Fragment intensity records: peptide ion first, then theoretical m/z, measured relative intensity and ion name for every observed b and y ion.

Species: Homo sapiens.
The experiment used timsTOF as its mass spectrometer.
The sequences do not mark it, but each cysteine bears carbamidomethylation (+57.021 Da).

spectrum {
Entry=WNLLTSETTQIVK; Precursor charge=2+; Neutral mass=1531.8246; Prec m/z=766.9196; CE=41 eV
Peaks
246.181 <64.5> y2
301.130 <55.6> b2
414.214 <33.3> b3
487.324 <100.0> y4
628.345 <78.9> b5
689.419 <62.2> y6
818.462 <81.1> y7
905.494 <40.0> y8
1006.542 <100.0> y9
1119.626 <36.7> y10
1232.710 <14.4> y11
}

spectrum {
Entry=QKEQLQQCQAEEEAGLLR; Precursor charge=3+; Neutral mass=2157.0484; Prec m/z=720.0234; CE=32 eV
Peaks
401.287 <58.3> y3
458.309 <47.5> y4
514.262 <41.0> b4
522.251 <59.0> b8++
529.346 <43.2> y5
586.280 <38.8> b9++
621.798 <97.9> b10++
627.346 <41.7> b5
638.304 <43.9> y11++
658.388 <30.9> y6
702.333 <37.4> y12++
750.841 <57.6> b12++
787.431 <100.0> y7
883.463 <42.5> b7
916.473 <48.2> y8
951.455 <74.8> y16++
987.511 <23.7> y9
992.476 <59.0> b17++
1115.569 <37.4> y10
1242.590 <7.2> b10
1275.600 <33.1> y11
}

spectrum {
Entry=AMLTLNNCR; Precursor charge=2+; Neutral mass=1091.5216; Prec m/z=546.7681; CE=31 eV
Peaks
335.150 <19.2> y2
449.193 <54.9> y3
563.235 <34.8> y4
676.320 <42.8> y5
777.367 <100.0> y6
890.451 <87.9> y7
}

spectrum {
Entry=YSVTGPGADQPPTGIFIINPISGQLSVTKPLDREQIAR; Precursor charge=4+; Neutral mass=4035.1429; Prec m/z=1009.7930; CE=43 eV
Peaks
350.171 <53.6> b3
451.219 <40.2> b4
508.240 <34.6> b5
662.314 <95.3> b7
733.352 <29.1> b8
848.378 <40.2> b9
949.526 <46.5> y17++
976.437 <40.9> b10
1006.068 <100.0> y18++
1054.595 <55.9> y19++
1111.616 <70.1> y20++
1168.158 <29.9> y21++
1225.701 <57.5> y10
1271.590 <34.6> b13
1298.234 <48.8> y23++
1328.612 <33.1> b14
}

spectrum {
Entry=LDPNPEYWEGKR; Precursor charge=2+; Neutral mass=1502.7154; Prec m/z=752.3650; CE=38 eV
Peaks
489.278 <36.5> y4
537.267 <8.5> b5
675.357 <73.7> y5
838.421 <67.8> y6
1064.516 <100.0> y8
1144.495 <95.8> b9
1178.559 <7.6> y9
1275.612 <41.5> y10
1329.611 <37.3> b11
}

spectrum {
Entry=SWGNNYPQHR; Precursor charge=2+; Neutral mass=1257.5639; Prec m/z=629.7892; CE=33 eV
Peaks
440.236 <62.3> y3
537.289 <92.1> y4
559.226 <41.2> b5
700.353 <70.2> y5
722.289 <25.4> b6
814.395 <42.1> y6
819.342 <50.9> b7
928.438 <56.2> y7
985.460 <100.0> y8
}

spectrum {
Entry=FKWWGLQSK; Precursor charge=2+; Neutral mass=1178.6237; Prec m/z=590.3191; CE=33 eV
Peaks
276.171 <52.2> b2
362.203 <27.6> y3
462.250 <15.3> b3
475.287 <32.0> y4
532.309 <75.9> y5
718.388 <100.0> y6
904.468 <80.8> y7
946.493 <16.7> b7
1032.562 <68.5> y8
1033.525 <27.1> b8
}

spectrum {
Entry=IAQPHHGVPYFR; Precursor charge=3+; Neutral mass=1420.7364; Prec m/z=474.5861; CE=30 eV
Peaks
313.187 <29.7> b3
438.230 <72.7> y7++
485.251 <34.9> y3
506.759 <42.9> y8++
555.286 <48.6> y9++
582.303 <100.0> y4
654.833 <22.2> y11++
681.372 <43.4> y5
738.393 <67.4> y6
875.452 <49.5> y7
1012.511 <9.9> y8
1109.564 <15.6> y9
}

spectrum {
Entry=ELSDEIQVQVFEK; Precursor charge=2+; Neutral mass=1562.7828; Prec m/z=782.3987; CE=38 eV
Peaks
276.155 <20.9> y2
423.224 <73.2> y3
445.193 <17.6> b4
522.292 <54.4> y4
574.235 <47.7> b5
650.351 <67.4> y5
687.320 <27.2> b6
749.419 <24.3> y6
815.378 <36.8> b7
877.478 <100.0> y7
914.447 <6.3> b8
990.562 <28.0> y8
1042.505 <22.6> b9
1119.604 <25.5> y9
1141.573 <20.5> b10
1234.631 <24.3> y10
1321.663 <29.7> y11
}

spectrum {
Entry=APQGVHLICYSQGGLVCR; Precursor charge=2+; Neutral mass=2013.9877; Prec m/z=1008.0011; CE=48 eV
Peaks
354.177 <100.0> b4
453.246 <38.4> b5
590.305 <29.7> b6
661.345 <52.2> y6
703.389 <42.7> b7
789.404 <76.8> y7
816.473 <43.5> b8
876.436 <39.1> y8
1039.499 <39.8> y9
1199.530 <29.7> y10
1226.599 <19.6> b11
1425.698 <41.3> y12
}

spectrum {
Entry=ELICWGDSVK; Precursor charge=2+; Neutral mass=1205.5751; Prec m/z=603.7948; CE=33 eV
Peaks
243.134 <72.7> b2
246.181 <16.8> y2
333.213 <11.4> y3
356.218 <22.7> b3
448.240 <25.0> y4
505.262 <44.6> y5
516.249 <16.8> b4
691.341 <100.0> y6
851.372 <45.9> y7
964.456 <16.4> y8
}